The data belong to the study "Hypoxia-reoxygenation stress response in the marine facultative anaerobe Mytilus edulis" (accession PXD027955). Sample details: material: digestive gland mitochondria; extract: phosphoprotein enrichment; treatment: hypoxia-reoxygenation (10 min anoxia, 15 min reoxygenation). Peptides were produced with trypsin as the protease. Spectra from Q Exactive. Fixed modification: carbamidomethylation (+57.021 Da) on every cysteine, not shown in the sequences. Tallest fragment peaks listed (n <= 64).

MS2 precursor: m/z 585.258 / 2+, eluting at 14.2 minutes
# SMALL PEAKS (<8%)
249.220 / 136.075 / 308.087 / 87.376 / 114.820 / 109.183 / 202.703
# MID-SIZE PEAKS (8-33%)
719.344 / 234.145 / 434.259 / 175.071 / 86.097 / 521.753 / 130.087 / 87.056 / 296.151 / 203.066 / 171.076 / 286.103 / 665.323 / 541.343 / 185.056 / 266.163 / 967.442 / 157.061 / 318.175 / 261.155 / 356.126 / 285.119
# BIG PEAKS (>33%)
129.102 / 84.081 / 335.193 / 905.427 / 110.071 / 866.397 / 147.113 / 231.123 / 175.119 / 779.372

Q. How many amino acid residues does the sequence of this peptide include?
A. The peptide is 11 residues long.

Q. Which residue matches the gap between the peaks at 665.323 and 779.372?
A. The spacing of 114.049 matches asparagine (N), whose residue mass is 114.043.

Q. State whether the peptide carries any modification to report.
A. No reportable modification.

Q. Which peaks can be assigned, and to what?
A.
mz,ion
147.113,y1 +K
234.145,y2 +S
335.193,y3 +T
434.259,y4 +V
665.323,y6 +CA
779.372,y7 +N
866.397,y8 +S
967.442,y9 +T
203.066,b2 +DS
129.102,y1-H2O
130.087,y1-NH3
185.056,b2-H2O
286.103,b3-H2O
175.071,a2
84.081,K-NH3 immonium
87.056,N immonium

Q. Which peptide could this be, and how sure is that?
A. DSTSNCAVTSK, 0.99

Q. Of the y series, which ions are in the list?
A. y1, y2, y3, y4, y6, y7, y8 and y9.

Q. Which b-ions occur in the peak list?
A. b2.